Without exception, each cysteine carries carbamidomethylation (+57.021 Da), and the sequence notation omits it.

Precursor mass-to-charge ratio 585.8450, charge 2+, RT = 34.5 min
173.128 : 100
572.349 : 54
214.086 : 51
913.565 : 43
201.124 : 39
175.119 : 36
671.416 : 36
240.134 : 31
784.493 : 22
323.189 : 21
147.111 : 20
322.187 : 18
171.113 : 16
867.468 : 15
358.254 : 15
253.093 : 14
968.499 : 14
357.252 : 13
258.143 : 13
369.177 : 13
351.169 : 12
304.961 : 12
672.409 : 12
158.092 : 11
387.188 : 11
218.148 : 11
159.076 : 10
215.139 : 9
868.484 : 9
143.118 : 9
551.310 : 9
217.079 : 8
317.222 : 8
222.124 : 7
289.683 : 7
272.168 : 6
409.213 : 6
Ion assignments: 158.092: y1-17; 175.119: y1; 240.134: b2-18; 258.143: b2; 369.177: b3-18; 387.188: b3; 572.349: y6; 671.416: y7; 784.493: y8
Peptide call: EKELVGVGLAR, probability 99%
Modifications: none
Calculated monoisotopic mass: 1169.6768 Da
Precursor mass error: -1.2 ppm
Explained intensity: 31%
Protein match: Uncharacterized protein Rv1738 (Rv1738, P9WLS3)
Observed mass: 1169.675 Da
Order not shown by the fragments: E1-K2, G6-A10

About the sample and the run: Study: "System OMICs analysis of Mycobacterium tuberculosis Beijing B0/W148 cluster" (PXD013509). Derived from Mycobacterium tuberculosis. Protein cleavage by trypsin. The spectra were recorded on Q Exactive.